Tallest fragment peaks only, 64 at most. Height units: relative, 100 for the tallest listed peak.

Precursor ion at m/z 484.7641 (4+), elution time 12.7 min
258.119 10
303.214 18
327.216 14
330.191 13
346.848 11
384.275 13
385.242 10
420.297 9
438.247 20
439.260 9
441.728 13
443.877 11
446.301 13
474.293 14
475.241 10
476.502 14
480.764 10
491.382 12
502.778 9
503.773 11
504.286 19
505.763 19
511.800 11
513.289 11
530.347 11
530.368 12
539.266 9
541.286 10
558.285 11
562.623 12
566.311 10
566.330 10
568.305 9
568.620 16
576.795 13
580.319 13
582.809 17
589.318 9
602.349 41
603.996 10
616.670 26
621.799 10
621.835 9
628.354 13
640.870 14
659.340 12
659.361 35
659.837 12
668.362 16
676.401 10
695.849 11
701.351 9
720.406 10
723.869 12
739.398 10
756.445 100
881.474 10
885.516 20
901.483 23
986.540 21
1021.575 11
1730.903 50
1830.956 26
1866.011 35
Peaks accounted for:
303.21,y(2)
327.22,b(3)
330.19,b(6)++
384.28,y(3)-H2O
474.29,b(4)
502.78,y(8)-NH3++
530.35,y(4)
566.31,y(9)-H2O++
589.32,y(14)+++
602.35,b(5)
659.34,y(11)-NH3++
659.36,b(6)
659.84,y(11)-NH3++ 13C
756.45,y(6)
1021.58,y(8)
First choice: AVRFQGQQHQPEQVRK (prob. 0.90)
Calculated monoisotopic mass: 1935.0187 Da; Mass error: +4.4 ppm; Intensity explained: 32%; Bond coverage: 9 of 15; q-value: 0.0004

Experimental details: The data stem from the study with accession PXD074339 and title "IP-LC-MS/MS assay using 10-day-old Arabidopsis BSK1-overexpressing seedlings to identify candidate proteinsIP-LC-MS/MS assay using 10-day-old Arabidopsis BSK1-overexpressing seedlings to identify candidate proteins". Source organism: Arabidopsis thaliana. Recorded for this sample: material: seedlings; time: 10 days; extract: anti-GFP immunoprecipitation. Cleaved with trypsin. Spectra from timsTOF Pro, fragmentation method CID.